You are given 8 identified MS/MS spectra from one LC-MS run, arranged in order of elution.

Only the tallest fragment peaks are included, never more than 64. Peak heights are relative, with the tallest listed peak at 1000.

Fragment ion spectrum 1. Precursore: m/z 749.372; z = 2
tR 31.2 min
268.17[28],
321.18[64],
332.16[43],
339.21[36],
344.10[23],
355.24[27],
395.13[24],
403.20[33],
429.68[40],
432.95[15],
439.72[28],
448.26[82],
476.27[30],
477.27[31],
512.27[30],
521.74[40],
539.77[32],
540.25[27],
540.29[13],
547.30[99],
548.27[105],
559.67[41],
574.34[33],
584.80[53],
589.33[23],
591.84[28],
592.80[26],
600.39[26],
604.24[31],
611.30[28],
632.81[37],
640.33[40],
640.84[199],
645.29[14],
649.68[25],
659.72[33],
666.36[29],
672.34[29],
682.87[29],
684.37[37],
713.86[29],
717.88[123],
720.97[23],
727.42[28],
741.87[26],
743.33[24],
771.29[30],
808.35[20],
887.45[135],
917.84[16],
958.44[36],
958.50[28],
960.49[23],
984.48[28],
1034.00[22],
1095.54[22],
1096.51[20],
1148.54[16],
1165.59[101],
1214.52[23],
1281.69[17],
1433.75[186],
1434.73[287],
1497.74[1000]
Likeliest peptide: AM(ox)LAHAC(cam)YIYIR, 0.90
Modified residues: oxidation on M2 and carbamidomethylation on C7
Fragment ions: b3-CH4SO = 268.17, b3 = 332.16, b4 = 403.20, b6-CH4SO = 547.30, y8++ = 548.27, b6 = 611.30, y10++ = 640.33, y11++ = 713.86, y5 = 727.42, y6 = 887.45, y7 = 958.50, y8 = 1095.54, parent = 1497.74

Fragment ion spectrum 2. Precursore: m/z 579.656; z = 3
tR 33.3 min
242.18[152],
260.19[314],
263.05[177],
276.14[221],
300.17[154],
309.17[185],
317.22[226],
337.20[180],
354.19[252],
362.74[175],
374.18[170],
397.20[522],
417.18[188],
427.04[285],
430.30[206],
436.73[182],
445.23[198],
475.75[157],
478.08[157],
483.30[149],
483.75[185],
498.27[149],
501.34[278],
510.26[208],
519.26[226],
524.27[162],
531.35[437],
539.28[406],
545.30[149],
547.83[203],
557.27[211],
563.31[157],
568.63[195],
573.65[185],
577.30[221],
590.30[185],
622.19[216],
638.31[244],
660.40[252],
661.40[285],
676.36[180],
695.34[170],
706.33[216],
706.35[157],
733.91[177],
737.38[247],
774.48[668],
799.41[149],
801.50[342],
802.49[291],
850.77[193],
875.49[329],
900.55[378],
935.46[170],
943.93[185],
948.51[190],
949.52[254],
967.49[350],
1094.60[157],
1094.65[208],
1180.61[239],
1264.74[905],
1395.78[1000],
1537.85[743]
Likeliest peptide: AQAAMGIGHVQTAAAVLK, 0.99
Modified residues: none
Fragment ions: y2-H2O = 242.18, y4 = 430.30, y5 = 501.34, parent-H2O+++ = 573.65, y15++ = 733.91, y8 = 801.50, y9 = 900.55, y11 = 1094.65, y13 = 1264.74, y14 = 1395.78, y16 = 1537.85

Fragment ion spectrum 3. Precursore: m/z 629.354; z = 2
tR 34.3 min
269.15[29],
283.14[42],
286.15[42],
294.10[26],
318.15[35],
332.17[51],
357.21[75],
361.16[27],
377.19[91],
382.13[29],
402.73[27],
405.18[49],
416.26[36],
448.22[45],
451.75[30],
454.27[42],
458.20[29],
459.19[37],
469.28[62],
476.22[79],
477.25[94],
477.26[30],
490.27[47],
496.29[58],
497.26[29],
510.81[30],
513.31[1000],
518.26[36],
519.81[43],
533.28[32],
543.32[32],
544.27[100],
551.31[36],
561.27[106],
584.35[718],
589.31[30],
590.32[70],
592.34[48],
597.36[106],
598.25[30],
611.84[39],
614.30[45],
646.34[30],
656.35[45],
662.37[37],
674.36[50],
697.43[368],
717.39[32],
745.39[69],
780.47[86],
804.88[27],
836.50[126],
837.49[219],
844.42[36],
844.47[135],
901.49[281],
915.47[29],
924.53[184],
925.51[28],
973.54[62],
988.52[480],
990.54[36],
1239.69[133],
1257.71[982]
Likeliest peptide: GVLSGM(ox)LAPIQR, 0.99
Modified residues: oxidation on M6
Fragment ions: y2-NH3 = 286.15, internal-GM(ox)L = 318.15, internal-M(ox)LA = 332.17, b4 = 357.21, y3 = 416.26, y4-NH3 = 496.29, y4 = 513.31, a6 = 533.28, y10++ = 551.31, b6 = 561.27, y5 = 584.35, y11-NH3++ = 592.34, parent-CH4SO++ = 597.36, b7-H2O = 656.35, b7 = 674.36, y6 = 697.43, b8 = 745.39, y7-CH4SO = 780.47, y8-CH4SO = 837.49, y7 = 844.47, y8 = 901.49, y9-CH4SO = 924.53, y9 = 988.52, parent = 1257.71

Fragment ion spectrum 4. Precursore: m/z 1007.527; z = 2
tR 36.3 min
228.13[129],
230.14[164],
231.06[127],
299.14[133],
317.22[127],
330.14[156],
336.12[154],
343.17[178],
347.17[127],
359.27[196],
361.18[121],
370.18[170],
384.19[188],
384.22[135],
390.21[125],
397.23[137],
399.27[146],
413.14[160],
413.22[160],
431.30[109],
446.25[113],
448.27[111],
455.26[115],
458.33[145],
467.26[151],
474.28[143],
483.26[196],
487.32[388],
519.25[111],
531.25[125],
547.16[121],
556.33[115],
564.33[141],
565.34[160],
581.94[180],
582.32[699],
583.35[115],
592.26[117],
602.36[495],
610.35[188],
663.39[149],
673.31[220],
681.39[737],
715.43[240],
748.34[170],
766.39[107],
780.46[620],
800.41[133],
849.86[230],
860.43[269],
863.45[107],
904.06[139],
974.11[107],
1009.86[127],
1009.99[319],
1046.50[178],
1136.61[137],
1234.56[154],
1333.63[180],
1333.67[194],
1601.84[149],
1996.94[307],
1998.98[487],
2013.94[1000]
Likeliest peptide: GPTGVAVVVSTGEAEDVEAVK, 0.85
Modified residues: none
Fragment ions: a3 = 228.13, y3 = 317.22, y4 = 446.25, a6 = 455.26, b6 = 483.26, b7 = 582.32, b8-H2O = 663.39, b8 = 681.39, y15++ = 766.39, b9 = 780.46, y8 = 860.43, y10 = 1046.50, b13-H2O = 1136.61, y12 = 1234.56, y13 = 1333.63

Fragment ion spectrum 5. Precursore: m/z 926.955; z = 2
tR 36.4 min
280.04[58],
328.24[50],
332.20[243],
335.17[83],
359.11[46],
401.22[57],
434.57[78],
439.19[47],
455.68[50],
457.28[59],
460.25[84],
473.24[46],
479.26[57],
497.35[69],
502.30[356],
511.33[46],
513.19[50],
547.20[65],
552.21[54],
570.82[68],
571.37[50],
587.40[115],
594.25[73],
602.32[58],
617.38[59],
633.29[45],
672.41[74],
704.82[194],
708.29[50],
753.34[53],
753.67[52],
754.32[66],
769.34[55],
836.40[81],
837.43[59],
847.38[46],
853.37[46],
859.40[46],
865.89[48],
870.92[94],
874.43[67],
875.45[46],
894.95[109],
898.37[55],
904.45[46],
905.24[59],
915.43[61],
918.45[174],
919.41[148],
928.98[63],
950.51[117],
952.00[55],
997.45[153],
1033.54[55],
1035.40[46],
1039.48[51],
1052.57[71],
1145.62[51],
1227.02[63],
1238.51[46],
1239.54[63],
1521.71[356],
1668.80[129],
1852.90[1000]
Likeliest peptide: IAFIGLGNM(ox)GGGM(ox)AANQAK, 0.90
Modified residues: oxidation on M9 and oxidation on M13
Fragment ions: b3 = 332.20, y4 = 460.25, b5 = 502.30, y6 = 602.32, b7 = 672.41, y15++ = 704.82, parent-CH4SO++ = 894.95, parent-NH3++ = 918.45, y13 = 1238.51, y16 = 1521.71, y17 = 1668.80, parent = 1852.90

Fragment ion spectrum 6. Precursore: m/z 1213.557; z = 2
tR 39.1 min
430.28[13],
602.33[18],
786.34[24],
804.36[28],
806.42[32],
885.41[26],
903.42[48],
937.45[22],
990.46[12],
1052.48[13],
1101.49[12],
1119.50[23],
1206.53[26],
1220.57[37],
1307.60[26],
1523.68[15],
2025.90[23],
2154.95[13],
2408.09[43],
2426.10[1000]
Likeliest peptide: GTLEGC(cam)SVVSESPADMGFGDAAIR, 0.99
Modified residues: carbamidomethylation on C6
Fragment ions: y4 = 430.28, y6 = 602.33, b8-H2O = 786.34, b8 = 804.36, y8 = 806.42, b9-H2O = 885.41, b9 = 903.42, y9 = 937.45, b10 = 990.46, y10 = 1052.48, b11-H2O = 1101.49, b11 = 1119.50, b12 = 1206.53, y12 = 1220.57, y13 = 1307.60, y15 = 1523.68, y20 = 2025.90, y21 = 2154.95, parent = 2426.10

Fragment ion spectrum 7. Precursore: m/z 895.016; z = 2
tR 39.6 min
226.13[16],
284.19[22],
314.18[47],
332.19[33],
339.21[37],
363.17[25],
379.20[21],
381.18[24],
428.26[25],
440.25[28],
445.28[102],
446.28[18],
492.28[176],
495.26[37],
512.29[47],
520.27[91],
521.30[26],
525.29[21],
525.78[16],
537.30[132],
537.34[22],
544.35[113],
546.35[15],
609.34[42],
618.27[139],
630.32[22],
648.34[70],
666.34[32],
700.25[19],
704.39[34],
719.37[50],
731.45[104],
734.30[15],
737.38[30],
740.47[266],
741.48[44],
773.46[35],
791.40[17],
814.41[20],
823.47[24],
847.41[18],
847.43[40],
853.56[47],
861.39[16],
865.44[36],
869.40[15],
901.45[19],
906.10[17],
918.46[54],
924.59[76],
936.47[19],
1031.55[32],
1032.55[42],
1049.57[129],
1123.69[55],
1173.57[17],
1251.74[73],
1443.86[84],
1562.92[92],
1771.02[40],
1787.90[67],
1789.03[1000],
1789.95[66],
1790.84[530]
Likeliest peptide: EPTPIQAQAIPVVLQGK, 0.99
Modified residues: none
Fragment ions: y3-H2O = 314.18, y3 = 332.19, internal-PIQ = 339.21, y4-NH3 = 428.26, internal-TPIQ = 440.25, y4 = 445.28, b5-H2O = 520.27, internal-PTPIQ = 537.30, internal-PVVLQ = 537.34, y5 = 544.35, internal-PIQAQA = 609.34, b6-H2O = 648.34, b6 = 666.34, b7-H2O = 719.37, y14++ = 731.45, b7 = 737.38, y7 = 740.47, y15-NH3++ = 773.46, b8-H2O = 847.43, y8 = 853.56, b8 = 865.44, b9-H2O = 918.46, y9 = 924.59, b9 = 936.47, b10-H2O = 1031.55, b10-NH3 = 1032.55, b10 = 1049.57, y11 = 1123.69, y12 = 1251.74, y15 = 1562.92, parent = 1789.03

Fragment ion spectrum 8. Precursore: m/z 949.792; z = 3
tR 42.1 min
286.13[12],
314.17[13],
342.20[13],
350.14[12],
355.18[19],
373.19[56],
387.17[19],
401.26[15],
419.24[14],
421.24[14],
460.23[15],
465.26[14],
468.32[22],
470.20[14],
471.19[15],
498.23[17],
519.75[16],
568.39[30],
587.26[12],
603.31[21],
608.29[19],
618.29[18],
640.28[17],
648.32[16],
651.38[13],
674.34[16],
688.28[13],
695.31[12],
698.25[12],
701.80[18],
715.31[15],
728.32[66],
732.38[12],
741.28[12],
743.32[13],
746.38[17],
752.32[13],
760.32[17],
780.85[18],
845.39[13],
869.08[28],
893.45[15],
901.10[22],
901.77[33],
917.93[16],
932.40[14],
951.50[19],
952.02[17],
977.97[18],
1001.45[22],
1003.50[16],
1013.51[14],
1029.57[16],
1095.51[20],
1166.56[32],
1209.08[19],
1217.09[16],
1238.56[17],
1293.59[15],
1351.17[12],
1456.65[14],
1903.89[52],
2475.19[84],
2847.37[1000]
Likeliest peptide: FPQPEDQGLEEQGLLAGFDKNDIMR, 0.90
Modified residues: none
Fragment ions: b3-H2O = 355.18, b3 = 373.19, y3 = 419.24, y8++ = 519.75, y5 = 648.32, y18++ = 1003.50, y9 = 1095.51, y10 = 1166.56, y23-NH3++ = 1293.59, y22 = 2475.19, parent = 2847.37

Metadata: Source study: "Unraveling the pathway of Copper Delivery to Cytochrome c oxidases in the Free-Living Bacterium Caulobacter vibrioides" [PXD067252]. Organism: Caulobacter vibrioides NA1000. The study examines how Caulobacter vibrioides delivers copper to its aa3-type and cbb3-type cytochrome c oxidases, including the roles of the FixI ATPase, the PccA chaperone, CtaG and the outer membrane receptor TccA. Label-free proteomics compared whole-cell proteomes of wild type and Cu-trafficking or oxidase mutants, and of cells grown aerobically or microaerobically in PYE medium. Recorded for this sample: strain: NA1000; material: whole cells. Digestion of the proteins employed trypsin. Mass spectrometer: timsTOF Pro.